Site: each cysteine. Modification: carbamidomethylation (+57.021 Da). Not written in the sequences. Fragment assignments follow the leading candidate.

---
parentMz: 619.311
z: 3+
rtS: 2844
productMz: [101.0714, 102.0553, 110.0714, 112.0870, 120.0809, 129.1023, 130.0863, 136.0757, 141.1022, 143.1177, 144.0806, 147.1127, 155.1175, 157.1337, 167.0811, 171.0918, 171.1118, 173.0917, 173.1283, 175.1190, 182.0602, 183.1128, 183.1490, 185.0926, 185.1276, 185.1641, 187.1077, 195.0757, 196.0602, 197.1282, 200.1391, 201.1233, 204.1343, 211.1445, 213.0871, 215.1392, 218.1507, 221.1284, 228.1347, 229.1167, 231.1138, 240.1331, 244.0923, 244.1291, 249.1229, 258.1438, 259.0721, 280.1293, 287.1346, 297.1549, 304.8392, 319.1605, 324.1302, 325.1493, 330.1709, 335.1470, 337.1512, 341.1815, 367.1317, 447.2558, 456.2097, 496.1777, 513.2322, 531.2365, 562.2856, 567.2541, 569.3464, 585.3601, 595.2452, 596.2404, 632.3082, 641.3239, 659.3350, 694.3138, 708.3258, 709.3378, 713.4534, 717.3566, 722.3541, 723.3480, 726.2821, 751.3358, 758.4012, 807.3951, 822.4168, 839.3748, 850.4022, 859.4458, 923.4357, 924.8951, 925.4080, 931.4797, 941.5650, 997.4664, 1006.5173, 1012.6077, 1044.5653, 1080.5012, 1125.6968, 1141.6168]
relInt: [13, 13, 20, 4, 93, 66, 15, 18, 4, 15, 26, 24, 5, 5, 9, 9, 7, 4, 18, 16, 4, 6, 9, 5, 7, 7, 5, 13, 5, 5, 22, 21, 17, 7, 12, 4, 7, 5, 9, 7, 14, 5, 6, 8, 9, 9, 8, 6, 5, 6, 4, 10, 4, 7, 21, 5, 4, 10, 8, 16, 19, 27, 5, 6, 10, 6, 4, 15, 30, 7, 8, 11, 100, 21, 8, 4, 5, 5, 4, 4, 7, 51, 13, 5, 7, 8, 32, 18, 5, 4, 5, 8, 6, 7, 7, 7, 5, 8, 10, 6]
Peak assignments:
- 147.1127: y1
- 204.1343: y2
- 319.1605: y3
- 447.2558: y4
- 562.2856: y5
- 659.3350: y6
- 330.1709: y6^2+
- 758.4012: y7
- 859.4458: y8
- 1006.5173: y9
- 367.1317: b3
- 496.1777: b4
- 595.2452: b5
- 694.3138: b6
- 751.3358: b7
- 850.4022: b8
- 997.4664: b9
- 129.1023: y1-18
- 130.0863: y1-17
- 187.1077: y2-17
- 641.3239: y6-18
- 1080.5012: b10-18
- 567.2541: a5
- 173.1283: internal TV-28
- 183.1128: internal TV-18
- 185.0926: internal PD-28
- 197.1282: internal VP
- 201.1233: internal TV
- 213.0871: internal PD
- 221.1284: internal FT-28
- 229.1167: internal EV
- 231.1138: internal FT-18
- 244.1291: internal DK
- 249.1229: internal FT
- 324.1302: internal GHE
- 341.1815: internal PDK
- 456.2097: internal PDKD
- 513.2322: internal PDKDG
- 102.0553: Imm-E
- 110.0714: Imm-H
- 120.0809: Imm-F
Peptide candidates:
  (carb)-EGHEVVGVFTVPDKDGK | 0.99
Modifications: carbamylation on the N-terminus | Chemical formula: C81H126N22O28

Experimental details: Sample organism: Homo sapiens. Conditions of this sample: material: liver tissue; method: LC-MS/MS, Q Exactive HF. The proteins underwent trypsin digestion. Spectra were acquired by HCD fragmentation.